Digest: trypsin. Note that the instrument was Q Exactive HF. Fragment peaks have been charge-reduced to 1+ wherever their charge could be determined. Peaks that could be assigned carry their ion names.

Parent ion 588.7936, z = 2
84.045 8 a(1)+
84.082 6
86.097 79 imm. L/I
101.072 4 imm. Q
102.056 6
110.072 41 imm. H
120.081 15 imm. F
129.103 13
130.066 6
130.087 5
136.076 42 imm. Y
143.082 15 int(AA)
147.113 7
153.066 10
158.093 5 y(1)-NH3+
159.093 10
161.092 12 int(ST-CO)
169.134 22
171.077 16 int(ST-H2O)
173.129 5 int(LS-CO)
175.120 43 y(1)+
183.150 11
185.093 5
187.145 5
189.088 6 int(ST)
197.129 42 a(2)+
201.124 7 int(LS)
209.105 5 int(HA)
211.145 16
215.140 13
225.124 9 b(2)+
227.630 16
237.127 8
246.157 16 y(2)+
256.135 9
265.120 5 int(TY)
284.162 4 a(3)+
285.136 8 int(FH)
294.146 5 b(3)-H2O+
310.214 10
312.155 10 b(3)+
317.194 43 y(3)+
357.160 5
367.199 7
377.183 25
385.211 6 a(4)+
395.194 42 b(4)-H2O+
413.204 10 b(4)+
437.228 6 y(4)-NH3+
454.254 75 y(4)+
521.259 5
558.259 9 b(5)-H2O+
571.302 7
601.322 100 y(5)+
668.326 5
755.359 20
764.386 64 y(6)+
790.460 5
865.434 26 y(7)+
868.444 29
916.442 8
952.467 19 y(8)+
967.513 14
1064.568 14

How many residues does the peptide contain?
Residues: 10.

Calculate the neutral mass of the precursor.
1175.573 Da, found by subtracting 1.00728 from the m/z and multiplying the difference by 2.

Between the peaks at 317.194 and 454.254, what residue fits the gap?
The two peaks differ by 137.060; this matches histidine (H), residue mass 137.059.

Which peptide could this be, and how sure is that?
(pyro)-QLSTYFHAAR, very high, 99%